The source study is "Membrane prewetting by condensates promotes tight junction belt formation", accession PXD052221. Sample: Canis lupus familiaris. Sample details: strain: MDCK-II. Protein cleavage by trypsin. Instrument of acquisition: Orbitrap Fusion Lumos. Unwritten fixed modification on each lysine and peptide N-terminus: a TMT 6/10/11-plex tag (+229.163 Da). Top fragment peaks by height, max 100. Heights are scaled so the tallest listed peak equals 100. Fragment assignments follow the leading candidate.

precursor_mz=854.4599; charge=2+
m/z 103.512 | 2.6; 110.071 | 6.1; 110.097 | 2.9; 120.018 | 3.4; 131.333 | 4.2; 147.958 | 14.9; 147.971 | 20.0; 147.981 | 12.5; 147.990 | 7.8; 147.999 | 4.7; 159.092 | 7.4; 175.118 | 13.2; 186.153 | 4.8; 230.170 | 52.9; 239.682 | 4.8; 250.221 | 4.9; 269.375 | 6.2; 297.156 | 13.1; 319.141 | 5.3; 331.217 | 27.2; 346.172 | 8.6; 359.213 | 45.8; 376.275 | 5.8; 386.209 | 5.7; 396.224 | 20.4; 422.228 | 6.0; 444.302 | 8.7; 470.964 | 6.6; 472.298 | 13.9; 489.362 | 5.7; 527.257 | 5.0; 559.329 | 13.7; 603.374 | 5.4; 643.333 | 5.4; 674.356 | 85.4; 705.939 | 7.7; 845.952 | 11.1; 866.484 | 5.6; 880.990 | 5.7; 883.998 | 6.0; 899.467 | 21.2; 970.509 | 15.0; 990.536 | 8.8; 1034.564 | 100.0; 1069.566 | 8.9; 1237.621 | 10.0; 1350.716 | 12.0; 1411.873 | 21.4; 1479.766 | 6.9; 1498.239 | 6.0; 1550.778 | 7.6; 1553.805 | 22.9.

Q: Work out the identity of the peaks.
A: 175.118 [y1], 1034.564 [y10], 359.213 [b1], 472.298 [b2], 559.329 [b3], 674.356 [b4], 899.467 [b7], 970.509 [b8], 1069.566 [b9], 346.172 [y3-NH3], 396.224 [y7-H2O++], 331.217 [a1], 444.302 [a2], 845.952 [precursor-NH3++], 297.156 [internal PAGA], 230.170 [tag ion]

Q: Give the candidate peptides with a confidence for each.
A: ELSDPAGAVIYTSR
Conf.: 0.99

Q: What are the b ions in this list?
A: b1, b2, b3, b4, b7, b8 and b9.